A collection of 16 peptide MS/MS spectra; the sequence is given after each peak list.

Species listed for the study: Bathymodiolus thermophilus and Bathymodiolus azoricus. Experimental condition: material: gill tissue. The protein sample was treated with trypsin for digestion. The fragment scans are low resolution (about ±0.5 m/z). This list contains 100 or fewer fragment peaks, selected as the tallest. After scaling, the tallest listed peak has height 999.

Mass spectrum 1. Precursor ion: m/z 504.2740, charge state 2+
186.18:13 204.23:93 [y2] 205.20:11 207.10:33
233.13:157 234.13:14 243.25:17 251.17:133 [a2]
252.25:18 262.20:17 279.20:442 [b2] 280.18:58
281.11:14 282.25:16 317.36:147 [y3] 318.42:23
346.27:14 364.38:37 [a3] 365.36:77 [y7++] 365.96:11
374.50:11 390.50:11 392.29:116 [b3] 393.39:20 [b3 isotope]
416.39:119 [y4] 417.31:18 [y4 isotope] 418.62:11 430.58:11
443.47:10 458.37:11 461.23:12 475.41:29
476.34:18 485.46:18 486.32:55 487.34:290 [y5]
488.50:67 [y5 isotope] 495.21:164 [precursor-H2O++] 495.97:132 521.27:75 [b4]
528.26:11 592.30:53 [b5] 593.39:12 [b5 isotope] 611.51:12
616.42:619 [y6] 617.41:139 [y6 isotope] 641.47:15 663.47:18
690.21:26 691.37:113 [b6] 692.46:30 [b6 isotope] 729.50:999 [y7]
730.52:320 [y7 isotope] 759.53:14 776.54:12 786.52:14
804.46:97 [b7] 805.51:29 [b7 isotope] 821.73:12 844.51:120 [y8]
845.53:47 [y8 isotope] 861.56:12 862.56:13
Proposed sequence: YDIEAVIGK
Probability correct: 0.99
Runners-up: nothing close

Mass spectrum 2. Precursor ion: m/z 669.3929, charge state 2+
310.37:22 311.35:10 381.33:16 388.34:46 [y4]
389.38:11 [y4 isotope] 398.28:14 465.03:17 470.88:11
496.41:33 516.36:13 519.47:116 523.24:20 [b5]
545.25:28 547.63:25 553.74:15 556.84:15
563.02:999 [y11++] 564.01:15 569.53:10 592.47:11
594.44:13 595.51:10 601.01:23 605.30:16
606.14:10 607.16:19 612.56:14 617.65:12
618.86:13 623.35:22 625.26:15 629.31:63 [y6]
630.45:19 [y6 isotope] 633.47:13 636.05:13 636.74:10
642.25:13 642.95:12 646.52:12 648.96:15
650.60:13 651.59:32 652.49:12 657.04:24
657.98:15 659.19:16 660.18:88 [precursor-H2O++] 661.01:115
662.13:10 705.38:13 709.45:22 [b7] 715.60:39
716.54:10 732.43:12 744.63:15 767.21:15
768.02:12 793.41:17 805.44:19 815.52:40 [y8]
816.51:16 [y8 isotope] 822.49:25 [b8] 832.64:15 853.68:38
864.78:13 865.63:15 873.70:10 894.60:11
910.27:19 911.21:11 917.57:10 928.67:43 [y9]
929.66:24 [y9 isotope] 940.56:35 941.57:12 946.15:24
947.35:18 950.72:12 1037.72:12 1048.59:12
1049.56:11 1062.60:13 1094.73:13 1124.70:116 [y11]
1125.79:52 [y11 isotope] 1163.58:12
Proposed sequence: NVPVIADLKPSGK
Probability correct: 0.99
Runners-up: nothing close

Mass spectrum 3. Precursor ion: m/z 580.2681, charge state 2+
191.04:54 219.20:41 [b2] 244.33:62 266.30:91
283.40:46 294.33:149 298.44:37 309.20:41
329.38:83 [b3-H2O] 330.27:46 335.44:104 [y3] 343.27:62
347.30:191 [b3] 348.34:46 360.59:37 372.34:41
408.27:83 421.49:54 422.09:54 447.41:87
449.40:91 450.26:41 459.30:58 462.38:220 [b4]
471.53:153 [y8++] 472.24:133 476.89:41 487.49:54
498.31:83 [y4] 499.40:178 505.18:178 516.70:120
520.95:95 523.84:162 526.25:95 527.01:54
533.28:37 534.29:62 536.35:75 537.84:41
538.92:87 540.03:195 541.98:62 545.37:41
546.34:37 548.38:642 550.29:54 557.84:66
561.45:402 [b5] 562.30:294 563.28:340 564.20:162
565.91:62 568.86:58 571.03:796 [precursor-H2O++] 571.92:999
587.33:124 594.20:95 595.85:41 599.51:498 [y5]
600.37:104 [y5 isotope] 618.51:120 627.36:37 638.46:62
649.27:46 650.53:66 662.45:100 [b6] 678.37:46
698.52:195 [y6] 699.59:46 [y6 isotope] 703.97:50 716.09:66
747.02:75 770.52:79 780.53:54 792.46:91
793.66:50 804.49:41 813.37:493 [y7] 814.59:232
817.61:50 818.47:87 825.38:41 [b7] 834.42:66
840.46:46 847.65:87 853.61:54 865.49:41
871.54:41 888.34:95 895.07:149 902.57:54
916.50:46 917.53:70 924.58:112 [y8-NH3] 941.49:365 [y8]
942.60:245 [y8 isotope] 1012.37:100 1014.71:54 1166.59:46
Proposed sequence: M[+15.9949]AQDVTYSTK
Probability correct: 0.99
Runners-up: nothing close

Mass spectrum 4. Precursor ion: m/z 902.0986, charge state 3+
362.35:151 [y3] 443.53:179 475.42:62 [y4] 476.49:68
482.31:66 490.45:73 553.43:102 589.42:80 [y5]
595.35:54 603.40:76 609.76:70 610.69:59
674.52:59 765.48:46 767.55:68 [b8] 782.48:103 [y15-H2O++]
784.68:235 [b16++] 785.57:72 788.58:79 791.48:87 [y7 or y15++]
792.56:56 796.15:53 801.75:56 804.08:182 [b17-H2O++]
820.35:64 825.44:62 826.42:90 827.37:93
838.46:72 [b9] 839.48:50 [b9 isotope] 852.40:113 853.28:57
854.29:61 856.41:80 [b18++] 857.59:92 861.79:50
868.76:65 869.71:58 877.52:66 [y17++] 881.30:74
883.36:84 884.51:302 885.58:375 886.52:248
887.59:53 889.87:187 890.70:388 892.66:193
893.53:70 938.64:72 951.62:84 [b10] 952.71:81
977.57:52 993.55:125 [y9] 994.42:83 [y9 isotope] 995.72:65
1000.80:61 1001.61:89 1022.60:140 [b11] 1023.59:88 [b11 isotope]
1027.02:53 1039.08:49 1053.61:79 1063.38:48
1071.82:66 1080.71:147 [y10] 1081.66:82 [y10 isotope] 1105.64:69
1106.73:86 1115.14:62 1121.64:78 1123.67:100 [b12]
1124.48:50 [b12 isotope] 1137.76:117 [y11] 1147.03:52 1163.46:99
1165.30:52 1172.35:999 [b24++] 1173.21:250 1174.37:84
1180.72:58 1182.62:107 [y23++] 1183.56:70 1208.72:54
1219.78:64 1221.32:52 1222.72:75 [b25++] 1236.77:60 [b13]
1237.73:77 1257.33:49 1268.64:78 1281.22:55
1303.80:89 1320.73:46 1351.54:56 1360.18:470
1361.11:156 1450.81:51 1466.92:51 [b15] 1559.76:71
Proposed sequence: TPAAPESLALATIDDTGSSDSDNITNK
Probability correct: 0.99
Runners-up: nothing close

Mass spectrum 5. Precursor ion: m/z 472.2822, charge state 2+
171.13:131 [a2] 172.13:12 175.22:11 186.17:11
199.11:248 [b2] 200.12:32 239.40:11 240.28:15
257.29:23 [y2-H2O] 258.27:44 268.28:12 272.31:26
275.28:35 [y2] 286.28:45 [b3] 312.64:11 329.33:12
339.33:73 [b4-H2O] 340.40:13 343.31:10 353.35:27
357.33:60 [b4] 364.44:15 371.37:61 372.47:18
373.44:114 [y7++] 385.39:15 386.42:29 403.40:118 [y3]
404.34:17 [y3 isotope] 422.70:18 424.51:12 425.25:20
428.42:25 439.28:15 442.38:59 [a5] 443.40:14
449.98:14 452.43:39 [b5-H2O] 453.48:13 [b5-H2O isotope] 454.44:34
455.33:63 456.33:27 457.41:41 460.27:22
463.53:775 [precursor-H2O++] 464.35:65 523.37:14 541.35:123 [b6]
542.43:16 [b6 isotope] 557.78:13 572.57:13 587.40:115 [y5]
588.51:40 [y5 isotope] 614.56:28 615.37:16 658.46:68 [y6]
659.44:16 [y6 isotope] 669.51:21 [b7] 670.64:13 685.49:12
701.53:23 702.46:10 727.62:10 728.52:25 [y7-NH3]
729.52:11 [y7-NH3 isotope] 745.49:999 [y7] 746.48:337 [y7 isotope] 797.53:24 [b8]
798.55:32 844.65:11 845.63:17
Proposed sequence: VVSAIAQQK
Probability correct: 0.99
Runners-up: nothing close

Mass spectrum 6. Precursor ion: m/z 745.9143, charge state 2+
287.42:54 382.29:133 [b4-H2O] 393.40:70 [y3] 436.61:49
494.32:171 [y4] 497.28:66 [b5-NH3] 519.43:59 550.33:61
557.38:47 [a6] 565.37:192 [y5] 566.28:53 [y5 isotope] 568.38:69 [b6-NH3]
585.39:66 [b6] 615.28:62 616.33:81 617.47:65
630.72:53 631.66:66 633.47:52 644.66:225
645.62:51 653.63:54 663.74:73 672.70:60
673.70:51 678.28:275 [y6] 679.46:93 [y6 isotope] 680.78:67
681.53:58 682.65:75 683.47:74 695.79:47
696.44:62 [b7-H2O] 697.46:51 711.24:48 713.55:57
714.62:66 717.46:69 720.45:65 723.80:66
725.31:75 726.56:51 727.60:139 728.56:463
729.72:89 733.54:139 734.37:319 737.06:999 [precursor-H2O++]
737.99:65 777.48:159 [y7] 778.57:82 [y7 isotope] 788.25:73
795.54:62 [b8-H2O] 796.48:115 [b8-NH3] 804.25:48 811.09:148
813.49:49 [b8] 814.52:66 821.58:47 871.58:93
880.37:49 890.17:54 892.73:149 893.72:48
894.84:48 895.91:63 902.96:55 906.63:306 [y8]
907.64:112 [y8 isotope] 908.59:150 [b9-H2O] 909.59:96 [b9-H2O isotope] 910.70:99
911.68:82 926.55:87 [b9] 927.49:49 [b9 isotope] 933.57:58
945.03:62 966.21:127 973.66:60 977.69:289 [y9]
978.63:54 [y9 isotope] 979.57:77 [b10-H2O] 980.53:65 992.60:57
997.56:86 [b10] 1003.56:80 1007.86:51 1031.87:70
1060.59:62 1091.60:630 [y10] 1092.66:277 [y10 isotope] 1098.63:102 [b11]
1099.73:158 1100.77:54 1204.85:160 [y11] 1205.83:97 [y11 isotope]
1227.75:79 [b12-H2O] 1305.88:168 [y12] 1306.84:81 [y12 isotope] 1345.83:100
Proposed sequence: GQTINAEVLATFVK
Probability correct: 0.99
Runners-up: nothing close

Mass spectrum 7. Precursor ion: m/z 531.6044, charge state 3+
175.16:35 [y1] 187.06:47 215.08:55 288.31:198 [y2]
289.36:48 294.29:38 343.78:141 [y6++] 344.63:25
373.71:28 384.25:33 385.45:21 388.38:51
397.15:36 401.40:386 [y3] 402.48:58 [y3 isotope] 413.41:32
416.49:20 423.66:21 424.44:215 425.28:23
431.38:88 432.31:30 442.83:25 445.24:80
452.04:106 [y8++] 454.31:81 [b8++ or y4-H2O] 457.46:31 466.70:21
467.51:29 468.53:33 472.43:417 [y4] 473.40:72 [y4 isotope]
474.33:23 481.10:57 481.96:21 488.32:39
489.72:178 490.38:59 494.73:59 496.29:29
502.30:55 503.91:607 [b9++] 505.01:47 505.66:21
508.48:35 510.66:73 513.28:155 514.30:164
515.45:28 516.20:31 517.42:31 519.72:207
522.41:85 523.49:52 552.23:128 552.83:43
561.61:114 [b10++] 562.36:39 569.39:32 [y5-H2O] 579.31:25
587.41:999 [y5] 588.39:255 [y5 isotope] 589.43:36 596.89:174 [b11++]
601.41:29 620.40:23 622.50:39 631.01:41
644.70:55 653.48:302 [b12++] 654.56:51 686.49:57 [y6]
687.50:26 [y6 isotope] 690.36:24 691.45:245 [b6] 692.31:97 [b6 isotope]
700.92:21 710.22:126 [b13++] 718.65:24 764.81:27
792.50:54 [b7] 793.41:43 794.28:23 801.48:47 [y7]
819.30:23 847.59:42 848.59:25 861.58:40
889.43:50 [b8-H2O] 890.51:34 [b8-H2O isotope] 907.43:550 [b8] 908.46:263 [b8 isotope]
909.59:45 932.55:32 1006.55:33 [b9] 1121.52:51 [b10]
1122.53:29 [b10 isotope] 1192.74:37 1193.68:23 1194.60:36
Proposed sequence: LPM[+15.9949]FGETDVDAILR
Probability correct: 0.99
Runners-up: nothing close

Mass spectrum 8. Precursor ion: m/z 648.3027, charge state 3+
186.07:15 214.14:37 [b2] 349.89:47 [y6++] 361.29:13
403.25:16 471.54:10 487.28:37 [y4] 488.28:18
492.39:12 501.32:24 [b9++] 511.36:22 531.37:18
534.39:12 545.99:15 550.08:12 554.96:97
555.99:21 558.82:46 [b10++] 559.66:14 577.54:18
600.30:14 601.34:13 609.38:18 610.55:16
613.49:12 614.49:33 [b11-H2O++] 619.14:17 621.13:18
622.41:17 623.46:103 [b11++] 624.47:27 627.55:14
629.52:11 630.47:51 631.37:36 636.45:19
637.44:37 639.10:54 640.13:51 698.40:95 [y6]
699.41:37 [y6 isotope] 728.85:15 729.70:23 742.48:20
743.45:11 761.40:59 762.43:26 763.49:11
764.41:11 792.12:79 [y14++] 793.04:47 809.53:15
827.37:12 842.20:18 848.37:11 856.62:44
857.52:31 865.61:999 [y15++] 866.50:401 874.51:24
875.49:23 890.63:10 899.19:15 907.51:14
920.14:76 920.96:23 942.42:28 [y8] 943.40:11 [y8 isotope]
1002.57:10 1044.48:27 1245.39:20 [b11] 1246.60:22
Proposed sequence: NVFVM[+15.9949]HGSLDEPNPENK
Probability correct: 0.99
Runners-up: nothing close

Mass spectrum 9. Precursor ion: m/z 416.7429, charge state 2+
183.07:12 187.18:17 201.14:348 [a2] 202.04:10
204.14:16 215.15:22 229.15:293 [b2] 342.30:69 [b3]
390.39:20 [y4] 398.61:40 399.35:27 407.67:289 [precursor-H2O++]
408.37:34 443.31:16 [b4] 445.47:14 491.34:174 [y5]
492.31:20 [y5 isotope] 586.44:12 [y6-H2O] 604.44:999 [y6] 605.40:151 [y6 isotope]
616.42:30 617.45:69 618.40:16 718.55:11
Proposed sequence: DILTTAAK
Probability correct: 0.90
Runners-up: nothing close

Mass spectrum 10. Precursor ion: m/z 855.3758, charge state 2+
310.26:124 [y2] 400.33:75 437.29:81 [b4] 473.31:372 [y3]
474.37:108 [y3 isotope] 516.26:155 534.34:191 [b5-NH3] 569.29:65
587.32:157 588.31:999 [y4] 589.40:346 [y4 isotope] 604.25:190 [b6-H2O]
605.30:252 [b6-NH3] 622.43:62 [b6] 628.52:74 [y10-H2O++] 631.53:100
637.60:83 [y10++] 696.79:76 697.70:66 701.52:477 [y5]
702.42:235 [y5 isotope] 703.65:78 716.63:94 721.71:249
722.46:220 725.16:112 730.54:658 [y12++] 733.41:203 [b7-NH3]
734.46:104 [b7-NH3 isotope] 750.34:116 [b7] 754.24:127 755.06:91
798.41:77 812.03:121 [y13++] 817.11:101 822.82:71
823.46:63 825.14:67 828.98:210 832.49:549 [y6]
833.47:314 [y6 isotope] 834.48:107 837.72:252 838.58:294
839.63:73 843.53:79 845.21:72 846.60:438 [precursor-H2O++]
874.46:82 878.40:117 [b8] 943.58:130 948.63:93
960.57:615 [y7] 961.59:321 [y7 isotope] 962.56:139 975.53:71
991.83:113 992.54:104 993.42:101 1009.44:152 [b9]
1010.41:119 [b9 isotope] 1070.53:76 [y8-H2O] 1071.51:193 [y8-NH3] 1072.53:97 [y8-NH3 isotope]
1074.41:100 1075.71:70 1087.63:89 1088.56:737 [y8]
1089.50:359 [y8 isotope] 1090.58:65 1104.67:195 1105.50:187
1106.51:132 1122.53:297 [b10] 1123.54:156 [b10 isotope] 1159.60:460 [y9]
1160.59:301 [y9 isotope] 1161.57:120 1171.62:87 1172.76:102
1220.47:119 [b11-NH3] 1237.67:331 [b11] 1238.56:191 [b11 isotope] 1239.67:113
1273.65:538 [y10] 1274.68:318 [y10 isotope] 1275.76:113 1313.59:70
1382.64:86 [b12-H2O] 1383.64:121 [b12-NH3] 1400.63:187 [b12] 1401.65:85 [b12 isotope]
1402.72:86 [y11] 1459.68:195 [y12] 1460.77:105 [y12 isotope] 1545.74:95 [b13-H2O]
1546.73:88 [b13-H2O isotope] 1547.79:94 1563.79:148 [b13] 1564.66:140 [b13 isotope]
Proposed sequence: SYGENAQQMLDYYK
Probability correct: 0.99
Runners-up: nothing close

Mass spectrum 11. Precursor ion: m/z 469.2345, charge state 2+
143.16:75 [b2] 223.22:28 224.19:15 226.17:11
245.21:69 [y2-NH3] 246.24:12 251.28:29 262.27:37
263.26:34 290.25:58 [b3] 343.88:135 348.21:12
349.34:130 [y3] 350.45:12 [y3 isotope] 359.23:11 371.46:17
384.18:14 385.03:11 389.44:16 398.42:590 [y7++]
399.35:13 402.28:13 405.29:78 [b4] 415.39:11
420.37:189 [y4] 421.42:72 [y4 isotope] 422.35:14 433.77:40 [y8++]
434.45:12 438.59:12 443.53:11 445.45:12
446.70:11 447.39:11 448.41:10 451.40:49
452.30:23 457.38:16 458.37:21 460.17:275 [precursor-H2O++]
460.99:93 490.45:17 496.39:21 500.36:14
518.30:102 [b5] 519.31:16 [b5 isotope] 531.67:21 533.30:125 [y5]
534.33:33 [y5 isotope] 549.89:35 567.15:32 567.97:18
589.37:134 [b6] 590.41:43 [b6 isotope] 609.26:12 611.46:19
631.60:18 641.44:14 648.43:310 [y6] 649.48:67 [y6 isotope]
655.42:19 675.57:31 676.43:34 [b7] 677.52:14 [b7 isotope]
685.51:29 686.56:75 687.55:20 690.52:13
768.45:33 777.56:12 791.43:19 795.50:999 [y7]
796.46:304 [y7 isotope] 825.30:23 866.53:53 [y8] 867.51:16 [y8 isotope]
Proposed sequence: AAFDLASDK
Probability correct: 0.99
Runners-up: nothing close

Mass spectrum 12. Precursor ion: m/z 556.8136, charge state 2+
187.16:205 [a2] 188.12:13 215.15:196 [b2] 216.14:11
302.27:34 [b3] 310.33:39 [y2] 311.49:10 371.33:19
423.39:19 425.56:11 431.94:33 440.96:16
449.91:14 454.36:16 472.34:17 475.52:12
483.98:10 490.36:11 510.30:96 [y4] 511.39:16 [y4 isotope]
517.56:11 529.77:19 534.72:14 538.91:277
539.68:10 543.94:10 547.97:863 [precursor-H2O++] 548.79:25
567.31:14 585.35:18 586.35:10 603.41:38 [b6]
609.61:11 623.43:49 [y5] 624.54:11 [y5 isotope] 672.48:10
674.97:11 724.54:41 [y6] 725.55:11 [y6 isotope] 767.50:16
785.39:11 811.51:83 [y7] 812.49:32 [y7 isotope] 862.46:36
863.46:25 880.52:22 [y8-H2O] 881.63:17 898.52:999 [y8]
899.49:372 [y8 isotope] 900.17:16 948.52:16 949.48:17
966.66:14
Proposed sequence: TLSSTLSLYK
Probability correct: 0.99
Runners-up: nothing close

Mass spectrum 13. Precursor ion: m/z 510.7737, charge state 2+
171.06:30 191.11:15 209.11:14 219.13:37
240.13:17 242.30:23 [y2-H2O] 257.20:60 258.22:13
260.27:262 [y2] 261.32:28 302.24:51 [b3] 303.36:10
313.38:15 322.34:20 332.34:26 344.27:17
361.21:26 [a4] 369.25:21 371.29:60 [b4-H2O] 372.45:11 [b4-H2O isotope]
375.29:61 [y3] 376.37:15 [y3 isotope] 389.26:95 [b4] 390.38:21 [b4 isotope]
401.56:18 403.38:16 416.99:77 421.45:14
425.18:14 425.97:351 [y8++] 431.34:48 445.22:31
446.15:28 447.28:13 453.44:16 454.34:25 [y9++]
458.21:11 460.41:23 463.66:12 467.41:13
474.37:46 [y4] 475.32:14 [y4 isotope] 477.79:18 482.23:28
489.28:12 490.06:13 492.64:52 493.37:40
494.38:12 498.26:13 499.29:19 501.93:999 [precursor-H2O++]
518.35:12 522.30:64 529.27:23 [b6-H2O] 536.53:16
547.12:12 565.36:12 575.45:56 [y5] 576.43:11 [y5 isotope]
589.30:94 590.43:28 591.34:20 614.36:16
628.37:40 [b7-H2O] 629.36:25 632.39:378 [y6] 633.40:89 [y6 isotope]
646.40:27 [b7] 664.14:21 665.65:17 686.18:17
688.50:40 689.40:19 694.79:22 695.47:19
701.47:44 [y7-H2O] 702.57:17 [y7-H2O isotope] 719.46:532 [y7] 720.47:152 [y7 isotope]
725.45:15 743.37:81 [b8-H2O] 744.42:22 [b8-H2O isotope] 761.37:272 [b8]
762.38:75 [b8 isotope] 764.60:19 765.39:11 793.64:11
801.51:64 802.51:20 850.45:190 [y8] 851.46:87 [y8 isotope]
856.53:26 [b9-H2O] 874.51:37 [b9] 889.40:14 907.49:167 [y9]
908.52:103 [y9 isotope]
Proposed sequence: LGMSGTVDIK
Probability correct: 0.99
Runners-up: nothing close

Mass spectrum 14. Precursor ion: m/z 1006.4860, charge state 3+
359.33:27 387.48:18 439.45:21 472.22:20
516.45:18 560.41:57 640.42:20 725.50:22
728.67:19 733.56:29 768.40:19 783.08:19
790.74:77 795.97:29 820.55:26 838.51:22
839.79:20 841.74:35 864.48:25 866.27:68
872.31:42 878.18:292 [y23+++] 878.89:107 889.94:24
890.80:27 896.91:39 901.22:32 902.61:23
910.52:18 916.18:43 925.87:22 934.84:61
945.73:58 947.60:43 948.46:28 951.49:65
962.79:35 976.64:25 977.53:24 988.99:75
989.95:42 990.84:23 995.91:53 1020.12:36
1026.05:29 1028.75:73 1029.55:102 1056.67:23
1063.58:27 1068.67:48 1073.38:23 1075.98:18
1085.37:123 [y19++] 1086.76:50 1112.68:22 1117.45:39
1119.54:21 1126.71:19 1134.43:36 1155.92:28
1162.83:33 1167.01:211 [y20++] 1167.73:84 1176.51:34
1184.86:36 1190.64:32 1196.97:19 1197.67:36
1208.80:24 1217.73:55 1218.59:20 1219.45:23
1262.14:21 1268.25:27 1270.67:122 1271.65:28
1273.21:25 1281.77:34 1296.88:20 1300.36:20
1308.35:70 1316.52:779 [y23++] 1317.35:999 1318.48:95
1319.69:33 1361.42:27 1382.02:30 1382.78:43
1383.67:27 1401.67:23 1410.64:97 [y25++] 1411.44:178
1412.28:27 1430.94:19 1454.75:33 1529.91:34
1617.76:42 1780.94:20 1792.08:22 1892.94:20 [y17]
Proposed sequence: VVGMPTTYIYTPDGTLINHYMGEVSMK
Probability correct: 0.99
Runners-up: nothing close

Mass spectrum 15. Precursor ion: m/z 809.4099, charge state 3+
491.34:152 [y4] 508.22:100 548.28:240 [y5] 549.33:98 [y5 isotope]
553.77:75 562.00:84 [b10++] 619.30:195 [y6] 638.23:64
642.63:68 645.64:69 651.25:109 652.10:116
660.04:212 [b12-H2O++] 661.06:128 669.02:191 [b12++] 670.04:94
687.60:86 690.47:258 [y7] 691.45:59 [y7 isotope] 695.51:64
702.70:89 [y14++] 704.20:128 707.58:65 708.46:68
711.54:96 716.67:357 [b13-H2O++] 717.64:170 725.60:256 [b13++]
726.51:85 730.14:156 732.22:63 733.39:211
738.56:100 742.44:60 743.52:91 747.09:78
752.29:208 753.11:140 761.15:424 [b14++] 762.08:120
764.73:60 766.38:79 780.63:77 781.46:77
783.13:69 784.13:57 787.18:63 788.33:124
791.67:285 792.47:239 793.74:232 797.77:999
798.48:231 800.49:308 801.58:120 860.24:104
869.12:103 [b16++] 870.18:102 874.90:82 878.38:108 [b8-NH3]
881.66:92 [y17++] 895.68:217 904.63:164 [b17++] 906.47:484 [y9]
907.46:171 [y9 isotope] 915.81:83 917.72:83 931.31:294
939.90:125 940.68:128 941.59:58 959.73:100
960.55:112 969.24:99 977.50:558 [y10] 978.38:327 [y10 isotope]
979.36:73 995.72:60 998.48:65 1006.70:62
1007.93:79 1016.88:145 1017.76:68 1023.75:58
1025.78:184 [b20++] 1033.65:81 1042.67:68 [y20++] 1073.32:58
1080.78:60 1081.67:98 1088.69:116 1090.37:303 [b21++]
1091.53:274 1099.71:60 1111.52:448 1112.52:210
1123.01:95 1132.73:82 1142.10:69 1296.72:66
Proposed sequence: QTIAHNDDKVTIIATDAAGNETK
Probability correct: 0.99
Runners-up: nothing close

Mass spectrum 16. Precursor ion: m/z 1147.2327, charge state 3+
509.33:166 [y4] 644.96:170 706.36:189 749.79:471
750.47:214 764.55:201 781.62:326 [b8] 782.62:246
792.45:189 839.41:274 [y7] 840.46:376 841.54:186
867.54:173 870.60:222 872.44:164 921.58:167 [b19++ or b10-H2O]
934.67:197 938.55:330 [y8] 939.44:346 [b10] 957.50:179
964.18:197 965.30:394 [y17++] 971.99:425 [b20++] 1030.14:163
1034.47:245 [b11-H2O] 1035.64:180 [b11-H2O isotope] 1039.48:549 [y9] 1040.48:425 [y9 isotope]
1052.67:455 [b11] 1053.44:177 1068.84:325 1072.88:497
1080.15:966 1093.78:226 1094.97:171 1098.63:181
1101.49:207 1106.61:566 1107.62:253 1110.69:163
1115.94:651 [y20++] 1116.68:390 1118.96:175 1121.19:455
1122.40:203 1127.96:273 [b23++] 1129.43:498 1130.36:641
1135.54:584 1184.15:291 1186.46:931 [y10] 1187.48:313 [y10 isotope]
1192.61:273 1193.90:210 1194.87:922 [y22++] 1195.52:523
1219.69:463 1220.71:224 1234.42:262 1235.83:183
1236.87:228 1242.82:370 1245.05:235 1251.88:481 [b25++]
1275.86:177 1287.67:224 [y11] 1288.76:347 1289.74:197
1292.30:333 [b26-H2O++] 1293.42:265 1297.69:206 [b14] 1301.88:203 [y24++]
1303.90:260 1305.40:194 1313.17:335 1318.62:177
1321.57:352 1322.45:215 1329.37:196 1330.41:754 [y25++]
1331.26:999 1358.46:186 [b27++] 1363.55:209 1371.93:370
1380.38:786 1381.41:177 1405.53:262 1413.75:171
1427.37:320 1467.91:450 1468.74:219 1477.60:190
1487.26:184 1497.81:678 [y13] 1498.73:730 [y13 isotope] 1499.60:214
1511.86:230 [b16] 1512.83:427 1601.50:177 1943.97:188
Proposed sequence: GQPANTLVGTLSASDVDTNTPLTFTVNDTTNFK
Probability correct: 0.90
Runners-up: nothing close